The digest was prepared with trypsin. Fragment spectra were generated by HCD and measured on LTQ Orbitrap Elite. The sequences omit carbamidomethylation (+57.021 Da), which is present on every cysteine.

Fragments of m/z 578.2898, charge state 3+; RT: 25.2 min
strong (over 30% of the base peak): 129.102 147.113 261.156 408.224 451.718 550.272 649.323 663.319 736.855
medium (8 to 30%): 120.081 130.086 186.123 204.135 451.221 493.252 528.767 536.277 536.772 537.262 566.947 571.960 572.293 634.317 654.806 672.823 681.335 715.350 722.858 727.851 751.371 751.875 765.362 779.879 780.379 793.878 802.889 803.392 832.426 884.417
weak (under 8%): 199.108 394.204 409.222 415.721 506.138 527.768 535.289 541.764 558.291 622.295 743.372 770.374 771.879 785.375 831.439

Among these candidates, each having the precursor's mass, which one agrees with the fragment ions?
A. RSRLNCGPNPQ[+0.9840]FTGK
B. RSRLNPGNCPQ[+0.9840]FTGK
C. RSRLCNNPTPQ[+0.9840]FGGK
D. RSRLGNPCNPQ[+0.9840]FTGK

Candidate C: RSRLCNNPTPQ[+0.9840]FGGK.

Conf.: high
Fragment annotation: 147.113 = y1, 204.135 = y2, 261.156 = y3, 408.224 = y4, 537.262 = y5, 634.317 = y6, 832.426 = y8, 394.204 = b6++, 451.221 = b7++, 550.272 = b9++, 663.319 = b11++, 736.855 = b12++, 765.362 = b13++, 793.878 = b14++, 129.102 = y1-H2O, 130.086 = y1-NH3, 186.123 = y2-H2O, 779.879 = y14-H2O++, 780.379 = y14-NH3++, 770.374 = b6-NH3, 884.417 = b7-NH3, 541.764 = b9-NH3++, 654.806 = b11-NH3++, 727.851 = b12-H2O++, 785.375 = b14-NH3++, 572.293 = p-H2O+++, 199.108 = int PT, 120.081 = Imm-F